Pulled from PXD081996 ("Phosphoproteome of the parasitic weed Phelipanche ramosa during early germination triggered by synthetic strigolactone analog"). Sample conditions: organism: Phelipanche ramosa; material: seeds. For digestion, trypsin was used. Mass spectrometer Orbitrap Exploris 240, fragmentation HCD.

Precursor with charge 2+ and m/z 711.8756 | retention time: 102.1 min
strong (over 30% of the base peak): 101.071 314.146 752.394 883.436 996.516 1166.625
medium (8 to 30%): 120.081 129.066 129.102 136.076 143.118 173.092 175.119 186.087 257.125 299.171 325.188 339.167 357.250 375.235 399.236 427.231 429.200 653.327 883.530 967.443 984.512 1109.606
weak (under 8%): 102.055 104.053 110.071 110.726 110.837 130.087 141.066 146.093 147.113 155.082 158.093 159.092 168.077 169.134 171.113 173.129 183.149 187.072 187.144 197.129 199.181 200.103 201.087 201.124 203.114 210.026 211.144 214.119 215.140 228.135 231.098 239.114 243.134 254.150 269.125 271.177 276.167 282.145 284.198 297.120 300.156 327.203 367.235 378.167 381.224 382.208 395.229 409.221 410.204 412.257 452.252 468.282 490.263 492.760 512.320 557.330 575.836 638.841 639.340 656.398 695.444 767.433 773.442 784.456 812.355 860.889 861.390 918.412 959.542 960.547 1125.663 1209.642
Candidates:
* GAQGIIMVYDVTR 99%
PTMs: none | Molecular formula: C62H103N17O19S | Theoretical neutral mass: 1421.7337 Da | Precursor error: +2.1 ppm | Bond coverage: 11 of 12 | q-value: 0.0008 | Residues the ladder does not order: G1-A2
Matched peaks: {"y1": 175.119, "y2": 276.167, "y3": 375.235, "y4": 490.263, "y5": 653.327, "y6": 752.394, "y7": 883.436, "y8": 996.516, "y9": 1109.606, "y10": 1166.625, "b2": 129.066, "b3": 257.125, "b4": 314.146, "b5": 427.231, "y1-NH3": 158.093, "y11-H2O 2+": 638.841, "b3-H2O": 239.114, "b4-NH3": 297.120, "b5-H2O": 409.221, "b5-NH3": 410.204, "a2": 101.071, "a5": 399.236, "GI-CO internal": 143.118, "GI internal": 171.113, "VT-CO internal": 173.129, "QG internal": 186.087, "AQ internal": 200.103, "VT internal": 201.124, "GII internal": 284.198, "QGI internal": 299.171, "VYD internal": 378.167, "QGII internal": 412.257, "immonium M": 104.053, "immonium Y": 136.076, "y11-H2O 2+ M+1": 639.340}